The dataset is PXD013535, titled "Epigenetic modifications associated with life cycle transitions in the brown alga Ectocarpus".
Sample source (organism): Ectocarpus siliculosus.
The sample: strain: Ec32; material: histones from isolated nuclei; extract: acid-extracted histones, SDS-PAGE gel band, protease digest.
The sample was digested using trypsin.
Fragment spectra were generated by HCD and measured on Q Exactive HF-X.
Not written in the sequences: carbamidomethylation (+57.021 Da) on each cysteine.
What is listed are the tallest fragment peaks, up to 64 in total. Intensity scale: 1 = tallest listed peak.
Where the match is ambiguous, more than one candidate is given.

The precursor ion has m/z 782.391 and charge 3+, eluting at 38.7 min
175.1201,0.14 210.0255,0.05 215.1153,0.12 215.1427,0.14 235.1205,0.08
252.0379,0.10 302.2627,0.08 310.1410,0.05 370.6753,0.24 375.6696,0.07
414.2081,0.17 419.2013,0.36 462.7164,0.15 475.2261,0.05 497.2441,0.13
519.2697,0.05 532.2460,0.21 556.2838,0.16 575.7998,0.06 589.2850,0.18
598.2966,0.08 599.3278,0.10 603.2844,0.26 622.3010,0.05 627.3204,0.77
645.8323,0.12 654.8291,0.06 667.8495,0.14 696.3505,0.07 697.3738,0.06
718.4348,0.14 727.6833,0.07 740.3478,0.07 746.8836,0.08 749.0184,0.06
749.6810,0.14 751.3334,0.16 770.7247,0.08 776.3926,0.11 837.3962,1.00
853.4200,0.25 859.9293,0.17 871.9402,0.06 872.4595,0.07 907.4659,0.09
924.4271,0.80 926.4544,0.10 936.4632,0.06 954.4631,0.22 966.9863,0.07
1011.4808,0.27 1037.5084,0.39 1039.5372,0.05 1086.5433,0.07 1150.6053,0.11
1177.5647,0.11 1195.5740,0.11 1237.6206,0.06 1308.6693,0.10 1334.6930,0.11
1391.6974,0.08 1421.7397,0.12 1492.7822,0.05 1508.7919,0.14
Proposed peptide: RAADAAAPETGPSLLSPHAGGGGER
P(correct): 99%
PTMs: none; Formula: C97H157N33O35; Bonds covered: 16 of 24; From protein: Boron transporter 1 (bor1, D7FMX9); Protein's organism: Ectocarpus siliculosus; Observed mass: 2344.151 Da
Marked peaks:
- y9, 837.3962
- y10, 924.4271
- b7, 627.3204
- y11, 1037.5084
- y9²⁺, 419.2013
- b11, 1011.4808
- y7, 603.2844
- b9, 853.4200
- y8²⁺, 370.6753
- b10, 954.4631
- y6, 532.2460
- b13-H2O²⁺, 589.2850
- b4, 414.2081
- y18²⁺, 859.9293
- b6, 556.2838
- y10²⁺, 462.7164
- y1, 175.1201
- y14²⁺, 667.8495
- b16, 1508.7919
- b11-H2O²⁺, 497.2441
- b14-H2O²⁺, 645.8323
- b15, 1421.7397
- y12, 1150.6053
- b13, 1195.5740
- b13-H2O, 1177.5647
- y14, 1334.6930
- p-H2O³⁺, 776.3926
- b14, 1308.6693
- a7, 599.3278
- b19²⁺, 907.4659
- b13²⁺, 598.2966
- internal PH, 235.1205
- y16²⁺, 746.8836
- y15, 1391.6974
- y8, 740.3478
- y15²⁺, 696.3505
- y12²⁺, 575.7998
- b18²⁺, 871.9402
- y13, 1237.6206
- b10-H2O, 936.4632
- b14²⁺, 654.8291
- y5, 475.2261
- y11²⁺, 519.2697